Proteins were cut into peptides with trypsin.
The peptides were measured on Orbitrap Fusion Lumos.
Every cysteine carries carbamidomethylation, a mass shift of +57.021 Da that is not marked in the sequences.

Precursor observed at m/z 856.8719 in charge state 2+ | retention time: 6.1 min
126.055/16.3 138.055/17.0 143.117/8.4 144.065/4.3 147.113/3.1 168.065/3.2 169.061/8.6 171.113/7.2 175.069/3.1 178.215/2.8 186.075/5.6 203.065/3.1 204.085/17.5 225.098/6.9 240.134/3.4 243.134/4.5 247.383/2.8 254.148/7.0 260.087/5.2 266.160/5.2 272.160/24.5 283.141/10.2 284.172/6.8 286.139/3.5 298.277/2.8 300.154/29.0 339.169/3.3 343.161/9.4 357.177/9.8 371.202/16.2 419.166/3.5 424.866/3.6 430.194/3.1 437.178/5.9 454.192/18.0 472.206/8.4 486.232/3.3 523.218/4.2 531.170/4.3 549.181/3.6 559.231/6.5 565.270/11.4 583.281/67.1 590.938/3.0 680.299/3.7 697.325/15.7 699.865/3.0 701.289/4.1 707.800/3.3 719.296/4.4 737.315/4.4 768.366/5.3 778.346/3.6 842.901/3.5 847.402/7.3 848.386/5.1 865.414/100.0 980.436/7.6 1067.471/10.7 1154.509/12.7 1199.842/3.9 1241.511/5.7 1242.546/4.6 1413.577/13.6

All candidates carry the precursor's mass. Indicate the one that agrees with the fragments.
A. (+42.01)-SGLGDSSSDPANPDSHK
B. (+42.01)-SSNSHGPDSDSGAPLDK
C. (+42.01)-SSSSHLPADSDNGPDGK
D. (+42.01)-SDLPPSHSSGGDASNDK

Answer A: (+42.01)-SGLGDSSSDPANPDSHK. The counts of b and y ions that match are 16 for A, 1 for B, 1 for C and 1 for D.

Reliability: 99%
Ions assigned: y1+ 147.11, y2+ 284.17, y3+ 371.20, y4+ 486.23, y5+ 583.28, y6+ 697.33, y7+ 768.37, y8+ 865.41, y9+ 980.44, y10+ 1067.47, y11+ 1154.51, y14+ 1413.58, b3+ 300.15, b4+ 357.18, b5+ 472.21, b6+ 559.23, y2-H2O+ 266.16, y5-H2O+ 565.27, y6-NH3+ 680.30, y8-H2O+ 847.40, y8-NH3+ 848.39, b2-H2O+ 169.06, b4-H2O+ 339.17, b5-H2O+ 454.19, a3+ 272.16, internal GL-CO 143.12, internal GL 171.11, internal SS 175.07, internal DS 203.07, internal SH 225.10, internal GDS 260.09, internal PAN 283.14, internal LGD 286.14, internal GLGD 343.16, internal PDSH 437.18